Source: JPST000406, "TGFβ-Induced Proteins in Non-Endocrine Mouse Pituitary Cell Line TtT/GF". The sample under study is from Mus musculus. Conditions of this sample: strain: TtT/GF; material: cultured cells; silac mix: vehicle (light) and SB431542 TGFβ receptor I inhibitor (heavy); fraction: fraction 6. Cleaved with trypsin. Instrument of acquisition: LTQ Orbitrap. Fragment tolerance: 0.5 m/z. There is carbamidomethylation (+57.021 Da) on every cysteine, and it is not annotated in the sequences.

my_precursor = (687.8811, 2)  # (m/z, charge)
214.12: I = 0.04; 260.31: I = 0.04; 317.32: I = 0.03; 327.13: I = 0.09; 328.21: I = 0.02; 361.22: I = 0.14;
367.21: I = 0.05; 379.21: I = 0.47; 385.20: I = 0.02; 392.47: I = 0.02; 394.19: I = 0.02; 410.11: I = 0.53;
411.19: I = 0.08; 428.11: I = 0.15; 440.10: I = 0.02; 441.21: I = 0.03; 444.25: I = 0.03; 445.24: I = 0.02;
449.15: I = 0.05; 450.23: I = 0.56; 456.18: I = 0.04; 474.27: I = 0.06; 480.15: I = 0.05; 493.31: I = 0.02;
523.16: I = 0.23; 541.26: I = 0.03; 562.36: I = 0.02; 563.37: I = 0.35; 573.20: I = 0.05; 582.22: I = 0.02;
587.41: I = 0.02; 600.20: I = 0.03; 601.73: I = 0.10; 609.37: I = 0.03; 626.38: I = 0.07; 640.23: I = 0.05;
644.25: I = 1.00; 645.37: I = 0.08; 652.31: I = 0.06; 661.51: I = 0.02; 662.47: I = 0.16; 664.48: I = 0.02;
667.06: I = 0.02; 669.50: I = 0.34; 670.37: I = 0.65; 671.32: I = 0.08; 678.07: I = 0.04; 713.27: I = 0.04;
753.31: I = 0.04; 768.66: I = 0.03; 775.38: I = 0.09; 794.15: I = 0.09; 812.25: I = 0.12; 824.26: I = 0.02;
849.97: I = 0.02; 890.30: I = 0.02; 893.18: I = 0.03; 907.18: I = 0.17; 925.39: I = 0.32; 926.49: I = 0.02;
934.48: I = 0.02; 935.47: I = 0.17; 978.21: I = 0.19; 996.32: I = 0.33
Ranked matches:
#1 GDGPICLVLAPTR(+6.02) [0.99]
Mods: a heavy SILAC label on R13 | Calculated mass: 1373.7432 Da | Bond coverage: 8 of 12 | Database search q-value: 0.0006 | Measured neutral mass: 1373.748 Da | Residues the ladder does not order: G1-D2, G3-P4, P11-R13
Assigned peaks:
y3 +PTR(+6.02) 379.21
y4 +A 450.23
y5 +L 563.37
y6 +V 662.47
y7 +L 775.38
y8 +C 935.47
y11^2 +GPI 601.73
b4 327.13
b6 +IC 600.20
b7 +L 713.27
b8 +V 812.25
b9 +L 925.39
b10 +A 996.32
y3-18 361.22
b6-18 582.22
b8-18 794.15
b9 M+1 926.49